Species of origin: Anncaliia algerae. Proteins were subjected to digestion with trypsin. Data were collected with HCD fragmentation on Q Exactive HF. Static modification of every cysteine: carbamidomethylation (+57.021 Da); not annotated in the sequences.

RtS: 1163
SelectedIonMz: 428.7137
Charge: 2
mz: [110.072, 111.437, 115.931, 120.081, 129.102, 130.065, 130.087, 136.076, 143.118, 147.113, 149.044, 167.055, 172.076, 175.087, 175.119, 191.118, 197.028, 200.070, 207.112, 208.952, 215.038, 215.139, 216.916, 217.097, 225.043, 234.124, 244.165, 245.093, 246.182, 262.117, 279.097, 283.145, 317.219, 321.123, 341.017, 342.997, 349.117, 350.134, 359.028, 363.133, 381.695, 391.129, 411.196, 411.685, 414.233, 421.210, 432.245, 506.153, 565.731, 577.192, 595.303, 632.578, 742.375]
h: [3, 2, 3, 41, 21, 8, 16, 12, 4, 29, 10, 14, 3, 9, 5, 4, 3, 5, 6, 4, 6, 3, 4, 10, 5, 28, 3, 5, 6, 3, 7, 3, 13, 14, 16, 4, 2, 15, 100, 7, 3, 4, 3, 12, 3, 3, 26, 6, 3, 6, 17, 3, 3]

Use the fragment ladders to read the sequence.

The precursor at m/z 428.7137, charge 2+, has a neutral mass of 855.413 Da.

y-ion ladder, read starting at the C-terminus, from H2O plus a proton (19.018):
y1 147.113: +128.095 = K
y2 246.182: +99.069 = V
y3 317.219: +71.037 = A
y4 432.245: +115.026 = D
y5 595.303: +163.058 = Y
y6 742.375: +147.072 = F
Last y -> MH+ (whole peptide): 114.05 = N

The matched peptide reads NFYDAVK and has a calculated mass of 855.413 Da.

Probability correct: 0.99
Peak annotations:
- immonium F, 120.081
- y1-H2O, 129.102
- y1-NH3, 130.087
- immonium Y, 136.076
- y1, 147.113
- a2, 234.124
- b2-NH3, 245.093
- y2, 246.182
- b2, 262.117
- y3, 317.219
- int YDA, 350.134
- y4-H2O, 414.233
- y4, 432.245
- y5, 595.303
- y6, 742.375